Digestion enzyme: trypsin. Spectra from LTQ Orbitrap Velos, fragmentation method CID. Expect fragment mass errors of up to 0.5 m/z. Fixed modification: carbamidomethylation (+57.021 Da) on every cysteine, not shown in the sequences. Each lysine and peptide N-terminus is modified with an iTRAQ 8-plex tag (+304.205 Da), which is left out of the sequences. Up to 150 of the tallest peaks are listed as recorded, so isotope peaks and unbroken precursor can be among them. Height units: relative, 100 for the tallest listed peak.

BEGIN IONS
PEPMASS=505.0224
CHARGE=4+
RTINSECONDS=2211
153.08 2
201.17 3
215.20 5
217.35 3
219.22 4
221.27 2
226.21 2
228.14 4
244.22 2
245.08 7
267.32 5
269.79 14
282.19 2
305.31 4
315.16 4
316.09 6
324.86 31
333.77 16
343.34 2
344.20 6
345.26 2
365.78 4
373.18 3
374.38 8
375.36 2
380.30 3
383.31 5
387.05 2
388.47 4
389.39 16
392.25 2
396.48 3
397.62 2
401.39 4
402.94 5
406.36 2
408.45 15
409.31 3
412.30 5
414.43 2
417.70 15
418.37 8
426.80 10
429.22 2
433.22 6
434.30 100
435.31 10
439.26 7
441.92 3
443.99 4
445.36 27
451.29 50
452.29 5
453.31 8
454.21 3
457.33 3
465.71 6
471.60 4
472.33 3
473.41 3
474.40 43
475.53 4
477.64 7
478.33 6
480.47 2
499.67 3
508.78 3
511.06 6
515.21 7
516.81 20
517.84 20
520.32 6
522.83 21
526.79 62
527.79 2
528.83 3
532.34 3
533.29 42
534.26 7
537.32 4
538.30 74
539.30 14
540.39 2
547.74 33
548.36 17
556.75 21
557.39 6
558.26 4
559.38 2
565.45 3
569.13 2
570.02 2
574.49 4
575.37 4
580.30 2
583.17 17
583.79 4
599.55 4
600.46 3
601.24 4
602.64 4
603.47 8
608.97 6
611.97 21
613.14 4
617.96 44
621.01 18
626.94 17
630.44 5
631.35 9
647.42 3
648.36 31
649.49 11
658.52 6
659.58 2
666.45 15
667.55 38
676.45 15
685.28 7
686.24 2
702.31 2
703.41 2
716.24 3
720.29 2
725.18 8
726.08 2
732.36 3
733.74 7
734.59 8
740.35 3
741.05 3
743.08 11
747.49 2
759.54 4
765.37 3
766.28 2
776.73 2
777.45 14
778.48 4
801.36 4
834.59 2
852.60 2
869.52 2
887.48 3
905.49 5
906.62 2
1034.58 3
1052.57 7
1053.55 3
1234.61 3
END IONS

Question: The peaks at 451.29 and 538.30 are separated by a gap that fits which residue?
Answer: The step is 87.01; serine (S) has residue mass 87.03 and matches it.

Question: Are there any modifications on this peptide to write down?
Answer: Yes, the peptide is modified: oxidation on M6.

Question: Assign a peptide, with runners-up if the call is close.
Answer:
1. EVDEQM(ox)LSVQSK [99%]

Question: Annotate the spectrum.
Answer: 269.79 y2^2+, 324.86 b3^2+, 333.77 y3^2+, 389.39 b4^2+, 426.80 y5^2+, 434.30 b1, 435.31 b1 13C, 451.29 y1, 452.29 y1 13C, 453.31 b5^2+, 474.40 y6-18^2+, 517.84 b6-18^2+, 520.32 y2-18, 526.79 b6^2+, 533.29 b2, 534.26 b2 13C, 538.30 y2, 539.30 y2 13C, 556.75 y7^2+, 583.17 b7^2+, 611.97 y8-18^2+, 617.96 b8-18^2+, 621.01 y8^2+, 626.94 b8^2+, 631.35 b3-17, 648.36 b3, 649.49 b3 13C, 666.45 y3, 667.55 b9-18^2+, 676.45 b9^2+ or y9-18^2+, 743.08 y10^2+, 747.49 y4-18, 777.45 b4, 778.48 b4 13C, 887.48 b5-18, 905.49 b5, 906.62 b5 13C, 1052.57 b6, 1053.55 b6 13C

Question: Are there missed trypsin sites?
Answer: No.

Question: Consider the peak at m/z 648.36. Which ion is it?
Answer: The ion b3 accounts for m/z 648.36: the first 3 residues (EVD), charge 1+.